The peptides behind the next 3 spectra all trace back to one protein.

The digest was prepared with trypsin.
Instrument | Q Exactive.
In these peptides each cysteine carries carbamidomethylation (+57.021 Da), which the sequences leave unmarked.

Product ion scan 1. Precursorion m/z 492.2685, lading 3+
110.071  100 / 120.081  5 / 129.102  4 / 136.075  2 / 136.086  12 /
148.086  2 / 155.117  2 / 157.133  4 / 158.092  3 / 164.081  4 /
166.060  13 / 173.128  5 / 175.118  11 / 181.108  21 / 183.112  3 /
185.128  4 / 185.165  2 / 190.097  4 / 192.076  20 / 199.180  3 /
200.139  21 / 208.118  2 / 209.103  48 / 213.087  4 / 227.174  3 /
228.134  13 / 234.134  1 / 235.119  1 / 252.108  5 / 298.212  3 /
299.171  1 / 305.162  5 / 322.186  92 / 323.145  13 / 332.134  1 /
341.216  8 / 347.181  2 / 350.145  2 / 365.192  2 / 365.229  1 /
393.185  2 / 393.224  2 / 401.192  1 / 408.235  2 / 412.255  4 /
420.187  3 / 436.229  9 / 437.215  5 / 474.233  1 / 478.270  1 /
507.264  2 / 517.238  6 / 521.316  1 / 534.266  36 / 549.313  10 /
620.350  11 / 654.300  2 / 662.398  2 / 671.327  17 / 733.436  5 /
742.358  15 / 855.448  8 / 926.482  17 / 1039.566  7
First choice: AHNLIAIAHPDFR
Confidence in the match: 0.99
Other candidates: none in contention
Peak assignments: 110.07 immonium H; 120.08 immonium F; 157.13 int. IA-CO; 158.09 y1-NH3; 175.12 y1; 181.11 a2; 185.13 int. IA; 199.18 int. LI-CO; 200.14 int. NL-CO; 209.10 b2; 213.09 int. PD; 227.17 int. LI; 228.13 int. NL; 235.12 int. HP; 252.11 int. HN; 298.21 int. LIA; 305.16 y2-NH3; 322.19 y2; 323.15 b3; 341.22 int. NLI; 350.15 int. HPD; 365.19 int. HNL; 393.22 int. AIAH; 408.24 a4; 412.26 int. NLIA; 420.19 y3-NH3; 436.23 b4; 437.22 y3; 517.24 y4-NH3; 521.32 a5; 534.27 y4; 549.31 b5; 620.35 b6; 654.30 y5-NH3; 671.33 y5; 733.44 b7; 742.36 y6; 855.45 y7; 926.48 y8; 1039.57 y9

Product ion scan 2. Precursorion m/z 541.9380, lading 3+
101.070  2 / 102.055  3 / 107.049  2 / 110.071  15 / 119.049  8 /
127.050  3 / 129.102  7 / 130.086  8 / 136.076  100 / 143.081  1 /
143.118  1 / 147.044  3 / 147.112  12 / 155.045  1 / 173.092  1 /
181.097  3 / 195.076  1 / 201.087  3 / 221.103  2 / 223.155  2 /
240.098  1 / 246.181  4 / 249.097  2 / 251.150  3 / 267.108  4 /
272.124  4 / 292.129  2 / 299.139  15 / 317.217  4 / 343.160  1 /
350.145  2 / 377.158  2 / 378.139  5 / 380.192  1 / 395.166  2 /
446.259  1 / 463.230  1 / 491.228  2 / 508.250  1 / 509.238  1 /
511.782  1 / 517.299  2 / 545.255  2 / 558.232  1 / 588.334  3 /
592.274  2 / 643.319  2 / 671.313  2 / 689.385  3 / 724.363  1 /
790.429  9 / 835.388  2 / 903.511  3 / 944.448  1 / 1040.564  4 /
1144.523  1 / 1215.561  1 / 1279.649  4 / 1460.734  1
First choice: YYQEHLTTAAEAVK
Confidence in the match: 0.99
Other candidates: none in contention
Peak assignments: 101.07 immonium Q; 102.06 immonium E; 110.07 immonium H; 129.10 y1-H2O; 130.09 y1-NH3; 136.08 immonium Y; 143.08 int. AA; 147.11 y1; 173.09 int. TA; 201.09 int. AE; 223.16 int. HL-CO; 246.18 y2; 249.10 int. EH-H2O; 251.15 int. HL; 267.11 int. EH; 272.12 int. AAE; 292.13 int. YQ; 299.14 a2; 317.22 y3; 343.16 int. AAEA; 377.16 int. QEH-H2O; 380.19 int. EHL; 395.17 int. QEH; 446.26 y4; 508.25 int. QEHL; 511.78 y10-H2O^2; 517.30 y5; 545.26 b9-H2O^2; 558.23 int. YQEH; 588.33 y6; 689.39 y7; 790.43 y8; 903.51 y9; 1040.56 y10; 1279.65 y12-H2O; 1460.73 y13

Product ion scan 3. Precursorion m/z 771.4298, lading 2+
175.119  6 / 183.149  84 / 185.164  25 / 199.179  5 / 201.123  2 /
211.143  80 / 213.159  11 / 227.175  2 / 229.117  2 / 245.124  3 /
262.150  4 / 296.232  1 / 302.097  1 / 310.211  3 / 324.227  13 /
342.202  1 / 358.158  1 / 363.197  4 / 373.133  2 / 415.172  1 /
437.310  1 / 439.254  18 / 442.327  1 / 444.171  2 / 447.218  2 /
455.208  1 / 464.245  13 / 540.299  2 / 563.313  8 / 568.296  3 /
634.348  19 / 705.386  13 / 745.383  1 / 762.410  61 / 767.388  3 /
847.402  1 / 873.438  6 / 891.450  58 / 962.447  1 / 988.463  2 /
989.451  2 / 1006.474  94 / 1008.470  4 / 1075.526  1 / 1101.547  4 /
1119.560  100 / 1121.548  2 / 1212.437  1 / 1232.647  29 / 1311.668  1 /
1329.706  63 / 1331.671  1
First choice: IVPLLDEGAAVTTSR
Confidence in the match: 0.99
Other candidates: none in contention
Peak assignments: 175.12 y1; 183.15 int. PL-CO; 185.16 a2; 199.18 int. LL-CO; 201.12 int. VT; 211.14 int. PL; 213.16 b2; 227.18 int. LL; 229.12 int. LD; 245.12 y2-NH3; 262.15 y2; 302.10 int. DEG; 310.21 b3; 324.23 int. PLL; 342.20 int. LLD; 358.16 int. LDE; 363.20 y3; 373.13 int. DEGA; 439.25 int. PLLD; 447.22 y4-NH3; 464.25 y4; 563.31 y5; 568.30 int. PLLDE; 634.35 y6; 705.39 y7; 745.38 y8-NH3; 762.41 y8; 873.44 y9-H2O; 891.45 y9; 988.46 y10-H2O; 989.45 y10-NH3; 1006.47 y10; 1101.55 y11-H2O; 1119.56 y11; 1232.65 y12; 1329.71 y13

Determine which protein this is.
4-hydroxybutyrate CoA-transferase (HMPREF9195_01873, A0AA87NTL5, Treponema medium).

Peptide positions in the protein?
YYQEHLTTAAEAVK (7-20), IVPLLDEGAAVTTSR (367-381), AHNLIAIAHPDFR (405-417).

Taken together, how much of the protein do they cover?
The peptides include 42 of the 432 residues of the protein (10%).